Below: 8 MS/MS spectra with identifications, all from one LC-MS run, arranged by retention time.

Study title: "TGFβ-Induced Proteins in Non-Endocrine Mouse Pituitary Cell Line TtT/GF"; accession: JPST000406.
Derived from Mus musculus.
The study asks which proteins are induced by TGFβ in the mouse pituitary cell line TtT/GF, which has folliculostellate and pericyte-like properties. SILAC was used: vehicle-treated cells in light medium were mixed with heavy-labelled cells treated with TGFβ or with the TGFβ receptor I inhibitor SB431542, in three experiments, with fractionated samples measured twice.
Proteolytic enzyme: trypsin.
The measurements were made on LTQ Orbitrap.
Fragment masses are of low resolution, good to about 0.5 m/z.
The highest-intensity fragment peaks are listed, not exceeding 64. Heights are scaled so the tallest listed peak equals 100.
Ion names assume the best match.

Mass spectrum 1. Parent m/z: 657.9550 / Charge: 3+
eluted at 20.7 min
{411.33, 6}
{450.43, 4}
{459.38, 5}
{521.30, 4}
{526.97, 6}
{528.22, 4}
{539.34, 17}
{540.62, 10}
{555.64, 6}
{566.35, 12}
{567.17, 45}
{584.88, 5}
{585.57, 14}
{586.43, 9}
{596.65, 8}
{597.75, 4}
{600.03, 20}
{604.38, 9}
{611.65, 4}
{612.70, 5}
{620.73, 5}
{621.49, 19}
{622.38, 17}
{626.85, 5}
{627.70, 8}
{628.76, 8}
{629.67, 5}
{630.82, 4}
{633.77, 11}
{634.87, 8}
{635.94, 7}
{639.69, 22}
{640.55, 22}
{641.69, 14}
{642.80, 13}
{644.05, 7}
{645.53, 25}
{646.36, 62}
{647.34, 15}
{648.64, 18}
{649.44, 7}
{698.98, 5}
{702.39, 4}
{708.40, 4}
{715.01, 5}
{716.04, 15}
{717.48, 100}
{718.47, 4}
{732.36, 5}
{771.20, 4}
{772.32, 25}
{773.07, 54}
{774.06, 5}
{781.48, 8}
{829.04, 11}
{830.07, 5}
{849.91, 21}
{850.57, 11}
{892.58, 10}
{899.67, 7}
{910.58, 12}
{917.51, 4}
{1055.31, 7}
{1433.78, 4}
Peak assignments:
604.38	y_5
732.36	y_6
892.58	y_7
1055.31	y_8
528.22	y_8^2
596.65	y_9^2
640.55	y_10^2
1433.78	y_12
717.48	y_12^2
781.48	y_13^2
849.91	y_14^2
567.17	y_14^3
899.67	y_15^2
600.03	y_15^3
411.33	b_4
539.34	b_5
917.51	b_9
459.38	b_9^2
540.62	b_10^2
620.73	b_11^2
829.04	b_15^2
910.58	b_16^2
708.40	y_12-18^2
772.32	y_13-18^2
Match: SSVHQPGSHYC(+57.02)QGC(+57.02)AYK(+6.02) (0.99)
PTMs: carbamidomethylation on C11, carbamidomethylation on C14 and a heavy SILAC label on K17
Share of listed intensity explained: 45%
Precursor neutral mass: 1970.843 Da

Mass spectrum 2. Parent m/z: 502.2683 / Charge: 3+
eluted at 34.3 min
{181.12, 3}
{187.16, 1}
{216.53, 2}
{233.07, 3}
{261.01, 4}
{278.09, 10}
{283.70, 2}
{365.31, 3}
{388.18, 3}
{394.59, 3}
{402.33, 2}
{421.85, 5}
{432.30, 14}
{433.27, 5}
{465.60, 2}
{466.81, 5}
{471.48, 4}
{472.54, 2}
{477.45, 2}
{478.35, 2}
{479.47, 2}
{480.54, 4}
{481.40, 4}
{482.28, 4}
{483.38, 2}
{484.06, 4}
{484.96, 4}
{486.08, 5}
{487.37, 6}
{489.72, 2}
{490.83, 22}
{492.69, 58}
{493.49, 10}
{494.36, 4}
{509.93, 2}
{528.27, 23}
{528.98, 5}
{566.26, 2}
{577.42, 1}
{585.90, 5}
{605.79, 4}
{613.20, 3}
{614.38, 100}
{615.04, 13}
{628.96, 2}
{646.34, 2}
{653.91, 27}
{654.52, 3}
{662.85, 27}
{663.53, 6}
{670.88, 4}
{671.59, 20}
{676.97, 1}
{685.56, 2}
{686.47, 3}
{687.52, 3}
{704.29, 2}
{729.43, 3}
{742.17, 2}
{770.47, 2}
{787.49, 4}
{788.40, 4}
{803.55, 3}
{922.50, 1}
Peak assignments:
181.12	y_1
432.30	y_4
566.26	y_5
729.43	y_6
365.31	y_6^2
421.85	y_7^2
471.48	y_8^2
614.38	y_11^2
671.59	y_12^2
278.09	b_2
653.91	b_12-18^2
528.27	y_9^2 or b_9-18^2
433.27	y_4 iso1
Match: YNGDNVIYK(+6.02)PPGR(+6.02) (0.99)
PTMs: a heavy SILAC label on K9 and a heavy SILAC label on R13
Share of listed intensity explained: 45%
Precursor neutral mass: 1503.783 Da

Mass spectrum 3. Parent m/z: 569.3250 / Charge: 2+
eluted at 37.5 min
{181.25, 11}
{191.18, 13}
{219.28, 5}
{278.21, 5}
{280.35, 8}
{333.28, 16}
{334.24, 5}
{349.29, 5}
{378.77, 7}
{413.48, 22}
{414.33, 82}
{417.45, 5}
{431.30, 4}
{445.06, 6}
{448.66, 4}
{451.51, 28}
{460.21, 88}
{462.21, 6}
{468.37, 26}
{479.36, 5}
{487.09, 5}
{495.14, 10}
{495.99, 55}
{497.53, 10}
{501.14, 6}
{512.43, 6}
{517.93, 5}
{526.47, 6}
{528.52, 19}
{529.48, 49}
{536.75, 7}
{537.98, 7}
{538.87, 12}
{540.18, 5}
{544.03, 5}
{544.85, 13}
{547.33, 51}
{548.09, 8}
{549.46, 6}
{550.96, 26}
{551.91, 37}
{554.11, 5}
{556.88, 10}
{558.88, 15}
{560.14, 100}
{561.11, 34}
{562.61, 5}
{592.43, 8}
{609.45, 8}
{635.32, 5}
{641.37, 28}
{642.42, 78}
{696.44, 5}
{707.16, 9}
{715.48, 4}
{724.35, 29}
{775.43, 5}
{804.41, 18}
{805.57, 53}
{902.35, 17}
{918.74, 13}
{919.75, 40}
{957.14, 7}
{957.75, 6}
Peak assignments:
181.25	y_1
280.35	y_2
414.33	y_3
529.48	y_4
642.42	y_5
805.57	y_6
919.75	y_7
460.21	y_7^2
495.99	y_8^2
219.28	b_2
333.28	b_3
609.45	b_5
724.35	b_6
957.75	b_8
512.43	y_4-17
451.51	y_7-18^2
592.43	b_5-17
191.18	a_2
696.44	a_6
560.14	precursor-18^2
Match: FANYIDK(+6.02)VR(+6.02) (0.99)
PTMs: a heavy SILAC label on K7 and a heavy SILAC label on R9
Share of listed intensity explained: 57%
Precursor neutral mass: 1136.635 Da

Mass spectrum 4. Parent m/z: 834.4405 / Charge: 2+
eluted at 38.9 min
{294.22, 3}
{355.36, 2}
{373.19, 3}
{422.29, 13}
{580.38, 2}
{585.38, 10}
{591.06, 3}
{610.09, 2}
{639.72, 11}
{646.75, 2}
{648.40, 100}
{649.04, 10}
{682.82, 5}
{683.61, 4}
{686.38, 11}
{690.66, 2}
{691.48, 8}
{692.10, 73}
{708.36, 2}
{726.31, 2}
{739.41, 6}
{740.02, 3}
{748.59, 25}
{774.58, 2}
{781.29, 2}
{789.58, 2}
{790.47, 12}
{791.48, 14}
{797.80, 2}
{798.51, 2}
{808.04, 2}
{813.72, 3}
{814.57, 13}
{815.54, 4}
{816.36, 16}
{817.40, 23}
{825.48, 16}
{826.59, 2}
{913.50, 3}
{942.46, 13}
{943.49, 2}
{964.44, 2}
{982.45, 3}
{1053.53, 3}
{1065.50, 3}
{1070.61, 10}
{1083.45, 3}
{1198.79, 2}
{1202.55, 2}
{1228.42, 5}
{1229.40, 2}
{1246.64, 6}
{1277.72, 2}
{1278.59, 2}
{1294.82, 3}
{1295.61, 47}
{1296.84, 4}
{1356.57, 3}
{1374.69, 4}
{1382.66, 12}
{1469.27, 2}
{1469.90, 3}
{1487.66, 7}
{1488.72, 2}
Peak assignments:
294.22	y_2
422.29	y_4
585.38	y_5
686.38	y_6
814.57	y_7
942.46	y_8
1070.61	y_9
1295.61	y_11
648.40	y_11^2
1382.66	y_12
692.10	y_12^2
748.59	y_13^2
373.19	b_4
982.45	b_9
1083.45	b_10
1246.64	b_11
1374.69	b_13
1487.66	b_14
1053.53	y_9-17
1278.59	y_11-17
682.82	y_12-18^2
739.41	y_13-18^2
708.36	b_7-18
964.44	b_9-18
1065.50	b_10-18
1356.57	b_13-18
825.48	precursor-18^2
815.54	y_7 iso1
943.49	y_8 iso1
1488.72	b_14 iso1
Match: TALSPQQQQTYGAIR(+6.02) (0.99)
PTMs: a heavy SILAC label on R15
Share of listed intensity explained: 72%
Precursor neutral mass: 1666.866 Da

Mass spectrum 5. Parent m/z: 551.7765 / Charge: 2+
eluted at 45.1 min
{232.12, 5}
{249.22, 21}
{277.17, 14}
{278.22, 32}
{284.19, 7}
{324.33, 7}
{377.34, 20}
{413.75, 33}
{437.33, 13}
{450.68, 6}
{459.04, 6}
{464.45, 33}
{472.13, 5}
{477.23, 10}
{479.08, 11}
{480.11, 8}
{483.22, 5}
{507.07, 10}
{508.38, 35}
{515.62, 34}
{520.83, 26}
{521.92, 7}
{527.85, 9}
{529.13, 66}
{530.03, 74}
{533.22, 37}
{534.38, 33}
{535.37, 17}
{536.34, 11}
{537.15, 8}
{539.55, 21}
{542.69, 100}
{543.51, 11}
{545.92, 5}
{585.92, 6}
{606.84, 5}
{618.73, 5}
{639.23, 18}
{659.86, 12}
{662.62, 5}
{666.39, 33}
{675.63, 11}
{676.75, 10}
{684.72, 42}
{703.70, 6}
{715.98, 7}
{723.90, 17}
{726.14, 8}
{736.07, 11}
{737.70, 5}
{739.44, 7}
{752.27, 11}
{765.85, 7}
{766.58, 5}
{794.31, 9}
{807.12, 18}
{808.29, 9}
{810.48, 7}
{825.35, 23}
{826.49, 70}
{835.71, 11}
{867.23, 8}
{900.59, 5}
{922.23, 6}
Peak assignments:
278.22	y_2
377.34	y_3
464.45	y_4
535.37	y_5
666.39	y_6
826.49	y_7
413.75	y_7^2
277.17	b_2
437.33	b_3
639.23	b_5
825.35	b_7
249.22	a_2
542.69	precursor-18^2
Match: YLC(+57.02)MASVPR(+6.02) (0.99)
PTMs: carbamidomethylation on C3 and a heavy SILAC label on R9
Share of listed intensity explained: 38%
Precursor neutral mass: 1101.538 Da

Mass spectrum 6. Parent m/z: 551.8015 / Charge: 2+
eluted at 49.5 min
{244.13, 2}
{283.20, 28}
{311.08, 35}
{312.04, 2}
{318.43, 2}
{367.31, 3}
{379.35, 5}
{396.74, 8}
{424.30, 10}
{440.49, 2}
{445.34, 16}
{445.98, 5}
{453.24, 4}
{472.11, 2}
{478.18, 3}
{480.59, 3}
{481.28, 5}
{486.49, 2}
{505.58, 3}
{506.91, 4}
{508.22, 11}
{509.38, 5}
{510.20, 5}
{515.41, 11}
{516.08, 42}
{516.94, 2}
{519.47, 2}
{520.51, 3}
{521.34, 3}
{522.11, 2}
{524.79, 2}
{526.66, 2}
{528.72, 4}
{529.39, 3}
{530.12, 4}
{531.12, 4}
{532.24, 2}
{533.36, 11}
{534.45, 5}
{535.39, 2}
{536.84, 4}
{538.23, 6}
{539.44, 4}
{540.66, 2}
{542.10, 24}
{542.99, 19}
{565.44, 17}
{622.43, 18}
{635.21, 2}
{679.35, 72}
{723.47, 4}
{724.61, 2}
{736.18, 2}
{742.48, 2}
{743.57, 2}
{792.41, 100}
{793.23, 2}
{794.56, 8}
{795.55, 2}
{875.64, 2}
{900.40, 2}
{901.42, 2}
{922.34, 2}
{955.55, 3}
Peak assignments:
367.31	y_3
565.44	y_5
622.43	y_6
679.35	y_7
792.41	y_8
396.74	y_8^2
955.55	y_9
311.08	b_2
424.30	b_3
481.28	b_4
538.23	b_5
922.34	b_9
453.24	a_4
283.20	a_2 or y_5^2
793.23	y_8 iso1
Match: FYLGGPTSVR(+6.02) (0.99)
PTMs: a heavy SILAC label on R10
Share of listed intensity explained: 55%
Precursor neutral mass: 1101.588 Da

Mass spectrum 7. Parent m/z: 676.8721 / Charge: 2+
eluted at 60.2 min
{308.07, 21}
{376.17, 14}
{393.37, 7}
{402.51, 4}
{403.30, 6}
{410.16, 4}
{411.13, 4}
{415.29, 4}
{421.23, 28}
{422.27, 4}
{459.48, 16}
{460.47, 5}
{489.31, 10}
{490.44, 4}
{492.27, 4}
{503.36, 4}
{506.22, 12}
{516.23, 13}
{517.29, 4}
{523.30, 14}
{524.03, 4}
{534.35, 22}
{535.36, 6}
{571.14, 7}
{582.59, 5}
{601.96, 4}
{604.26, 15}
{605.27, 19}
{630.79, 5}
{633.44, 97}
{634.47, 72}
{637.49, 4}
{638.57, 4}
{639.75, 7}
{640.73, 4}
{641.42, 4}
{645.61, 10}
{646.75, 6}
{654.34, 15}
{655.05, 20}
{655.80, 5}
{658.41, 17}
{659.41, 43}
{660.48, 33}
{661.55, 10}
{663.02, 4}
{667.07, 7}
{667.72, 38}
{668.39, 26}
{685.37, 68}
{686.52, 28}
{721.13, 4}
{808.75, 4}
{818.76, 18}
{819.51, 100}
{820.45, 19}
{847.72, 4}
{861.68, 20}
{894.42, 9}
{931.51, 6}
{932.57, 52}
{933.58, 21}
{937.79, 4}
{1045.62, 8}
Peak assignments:
685.37	y_5
819.51	y_6
932.57	y_7
1045.62	y_8
523.30	y_8^2
633.44	y_10^2
308.07	b_3
421.23	b_4
534.35	b_5
894.42	b_8
403.30	b_4-18
516.23	b_5-18
667.72	precursor-18^2
422.27	b_4 iso1
517.29	b_5-18 iso1
535.36	b_5 iso1
686.52	y_5 iso1
820.45	y_6 iso1
933.58	y_7 iso1
Match: SGYLLK(+6.02)PEFMR(+6.02) (0.99)
PTMs: a heavy SILAC label on K6 and a heavy SILAC label on R11
Share of listed intensity explained: 53%
Precursor neutral mass: 1351.730 Da

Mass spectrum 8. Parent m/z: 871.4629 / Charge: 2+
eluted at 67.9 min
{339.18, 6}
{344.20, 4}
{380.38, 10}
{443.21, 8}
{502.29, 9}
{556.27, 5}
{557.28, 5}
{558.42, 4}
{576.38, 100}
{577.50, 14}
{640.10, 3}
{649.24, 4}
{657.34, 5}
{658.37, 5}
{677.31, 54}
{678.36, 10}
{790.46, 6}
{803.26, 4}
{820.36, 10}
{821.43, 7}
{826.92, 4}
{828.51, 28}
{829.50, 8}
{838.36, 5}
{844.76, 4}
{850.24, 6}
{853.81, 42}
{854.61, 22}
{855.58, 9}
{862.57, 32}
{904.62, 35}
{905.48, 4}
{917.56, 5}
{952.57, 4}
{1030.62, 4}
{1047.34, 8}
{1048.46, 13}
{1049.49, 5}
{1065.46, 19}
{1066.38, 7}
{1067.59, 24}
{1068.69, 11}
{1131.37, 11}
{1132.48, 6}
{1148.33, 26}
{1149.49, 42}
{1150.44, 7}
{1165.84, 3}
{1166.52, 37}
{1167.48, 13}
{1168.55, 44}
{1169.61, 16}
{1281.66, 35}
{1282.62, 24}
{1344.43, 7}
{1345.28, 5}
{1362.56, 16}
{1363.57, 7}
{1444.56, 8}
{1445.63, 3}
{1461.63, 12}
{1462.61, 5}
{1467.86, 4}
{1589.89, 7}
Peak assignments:
380.38	y_3
576.38	y_5
677.31	y_6
790.46	y_7
904.62	y_8
1067.59	y_9
1168.55	y_10
1281.66	y_11
1467.86	y_13
838.36	b_7
952.57	b_8
1065.46	b_9
1166.52	b_10
1362.56	b_12
1461.63	b_13
1589.89	b_14
344.20	b_3-18
443.21	b_4-18
556.27	b_5-18
657.34	b_6-18
820.36	b_7-18
1047.34	b_9-18
1048.46	b_9-17
1148.33	b_10-18
1149.49	b_10-17
1444.56	b_13-17
862.57	precursor-18^2
577.50	y_5 iso1
678.36	y_6 iso1
905.48	y_8 iso1
1066.38	b_9 iso1
1068.69	y_9 iso1
1150.44	b_10-17 iso1
1167.48	b_10 iso1
1169.61	y_10 iso1
1282.62	y_11 iso1
1363.57	b_12 iso1
1445.63	b_13-17 iso1
1462.61	b_13 iso1
Match: C(+57.02)NSVLTYNLTPVVQK(+6.02) (0.99)
PTMs: carbamidomethylation on C1 and a heavy SILAC label on K15
Share of listed intensity explained: 76%
Precursor neutral mass: 1740.911 Da